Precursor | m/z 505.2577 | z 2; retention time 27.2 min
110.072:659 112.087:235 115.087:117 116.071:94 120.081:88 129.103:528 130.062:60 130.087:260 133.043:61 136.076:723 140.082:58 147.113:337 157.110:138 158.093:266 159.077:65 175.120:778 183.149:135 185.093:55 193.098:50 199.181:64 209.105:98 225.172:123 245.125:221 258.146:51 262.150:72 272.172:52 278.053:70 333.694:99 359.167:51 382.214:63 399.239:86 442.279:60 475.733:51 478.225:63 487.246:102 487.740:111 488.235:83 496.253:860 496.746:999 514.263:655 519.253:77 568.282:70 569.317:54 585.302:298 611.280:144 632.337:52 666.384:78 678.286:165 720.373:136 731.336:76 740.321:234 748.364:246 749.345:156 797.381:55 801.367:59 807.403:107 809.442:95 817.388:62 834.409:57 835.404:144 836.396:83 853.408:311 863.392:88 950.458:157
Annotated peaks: 496.746 p-NH3++ | 496.253 y4 | 175.120 y1 | 136.076 Imm-Y | 514.263 b4 | 853.408 y7 | 585.302 b5 | 158.093 y1-NH3 | 748.364 b6 | 112.087 Imm-R-NH3 | 740.321 y6 | 245.125 y2-NH3 | 835.404 b7 | 611.280 y5 | 157.110 y1-H2O | 720.373 a6 | 807.403 a7 | 399.239 b3 | 731.336 b6-NH3 | 262.150 y2 | 382.214 b3-NH3 | 817.388 b7-H2O
Matches: {"RIEDAYSR": 0.99}
Modified residues: none; Molecular formula: C42H68N14O15; Monoisotopic mass: 1008.4989 Da; Error: +2.0 ppm; Stretches of unproven order: none

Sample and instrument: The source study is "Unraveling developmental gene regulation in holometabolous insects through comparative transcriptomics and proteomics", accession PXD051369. Organism of origin: Bombyx mori. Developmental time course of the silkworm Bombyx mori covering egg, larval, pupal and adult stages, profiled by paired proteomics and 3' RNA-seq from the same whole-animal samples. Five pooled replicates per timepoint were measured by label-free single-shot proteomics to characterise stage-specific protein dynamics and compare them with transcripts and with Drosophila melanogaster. The sample: material: whole animal; time: pupa, day 3 post-pupation; stage: pupa. For digestion, trypsin was used. Fragmentation was carried out by HCD, with Orbitrap Exploris 480 as the instrument.